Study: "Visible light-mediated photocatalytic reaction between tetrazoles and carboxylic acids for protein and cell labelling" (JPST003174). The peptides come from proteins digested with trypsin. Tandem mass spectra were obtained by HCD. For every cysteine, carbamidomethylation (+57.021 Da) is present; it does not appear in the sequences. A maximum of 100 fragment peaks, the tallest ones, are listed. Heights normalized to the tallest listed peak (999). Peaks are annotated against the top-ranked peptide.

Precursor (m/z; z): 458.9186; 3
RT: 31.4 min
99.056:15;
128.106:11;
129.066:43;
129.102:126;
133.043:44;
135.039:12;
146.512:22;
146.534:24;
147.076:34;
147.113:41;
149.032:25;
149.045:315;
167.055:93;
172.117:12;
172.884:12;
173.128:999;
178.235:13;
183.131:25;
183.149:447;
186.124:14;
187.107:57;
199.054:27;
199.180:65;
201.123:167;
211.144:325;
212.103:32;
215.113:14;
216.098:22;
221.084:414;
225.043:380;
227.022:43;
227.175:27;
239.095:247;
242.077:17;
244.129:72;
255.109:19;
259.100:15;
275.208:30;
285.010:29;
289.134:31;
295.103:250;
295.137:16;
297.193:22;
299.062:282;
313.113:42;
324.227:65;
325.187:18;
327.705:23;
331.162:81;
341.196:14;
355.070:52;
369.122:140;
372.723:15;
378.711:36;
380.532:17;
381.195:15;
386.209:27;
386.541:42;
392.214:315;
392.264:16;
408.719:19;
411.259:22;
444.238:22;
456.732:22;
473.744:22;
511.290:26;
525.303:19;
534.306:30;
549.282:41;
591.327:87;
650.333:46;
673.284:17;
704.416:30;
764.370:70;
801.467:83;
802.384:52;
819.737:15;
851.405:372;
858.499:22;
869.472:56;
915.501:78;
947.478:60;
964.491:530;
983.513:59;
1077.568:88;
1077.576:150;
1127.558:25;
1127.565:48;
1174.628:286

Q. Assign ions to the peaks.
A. y1 +K at 147.113; y2 +K at 275.208; y4 +NC at 549.282; y5 +T at 650.333; y6 +N at 764.370; y7 +S at 851.405; y8 +L at 964.491; y9 +L at 1077.568; y10 +P at 1174.628; y10+++ at 392.214; b2 +SL at 201.123; b4 +PL at 411.259; y1-H2O at 129.102; y8-H2O++ at 473.744; a2 at 173.128; internal LPL at 324.227; internal PLLSN at 525.303; C(cam) immonium at 133.043

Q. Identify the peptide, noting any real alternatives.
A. SLPLLSNTNCKK
Match probability: 99%
Other candidates: none close